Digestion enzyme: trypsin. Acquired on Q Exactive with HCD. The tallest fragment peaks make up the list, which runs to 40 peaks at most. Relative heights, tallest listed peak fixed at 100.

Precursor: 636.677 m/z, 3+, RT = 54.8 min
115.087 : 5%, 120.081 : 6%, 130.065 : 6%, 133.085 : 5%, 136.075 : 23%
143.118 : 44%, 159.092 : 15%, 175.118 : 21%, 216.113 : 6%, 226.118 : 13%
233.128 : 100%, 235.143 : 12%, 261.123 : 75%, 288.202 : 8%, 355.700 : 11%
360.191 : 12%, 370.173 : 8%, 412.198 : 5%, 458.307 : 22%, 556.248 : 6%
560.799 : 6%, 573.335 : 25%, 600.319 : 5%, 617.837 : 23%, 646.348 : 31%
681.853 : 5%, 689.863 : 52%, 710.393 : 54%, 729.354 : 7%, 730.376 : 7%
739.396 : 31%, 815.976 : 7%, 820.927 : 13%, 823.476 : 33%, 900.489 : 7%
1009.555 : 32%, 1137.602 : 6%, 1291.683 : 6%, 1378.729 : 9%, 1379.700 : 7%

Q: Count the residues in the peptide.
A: Peptide length = 17 residues.

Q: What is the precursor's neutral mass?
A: Applying (m/z − 1.00728) × 3 yields 1907.009 Da.

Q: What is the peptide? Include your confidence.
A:
* GIPYVSGPQWLHDAVLR	99%

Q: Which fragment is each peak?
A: y1 = 175.118, y2 = 288.202, y4 = 458.307, y5 = 573.335, y6 = 710.393, y6 2+ = 355.700, y7 = 823.476, y8 = 1009.555, y10 2+ = 617.837, y11 = 1291.683, y11 2+ = 646.348, y12 = 1378.729, y12 2+ = 689.863, y13 2+ = 739.396, y14 2+ = 820.927, y9-NH3 2+ = 560.799, a2 = 143.118, int PQ = 226.118, int PY-CO = 233.128, int PY = 261.123, int PYV = 360.191, int SGPQ = 370.173, int PQW = 412.198, immonium Y = 136.075, immonium W = 159.092

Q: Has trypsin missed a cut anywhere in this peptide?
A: No, none.

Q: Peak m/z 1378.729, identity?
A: Peak at m/z 1378.729, assigned y12: the last 12 residues (SGPQWLHDAVLR), charge 1+.

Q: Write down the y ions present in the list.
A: y1, y2, y4, y5, y6, y7, y8, y10, y11, y12, y13 and y14.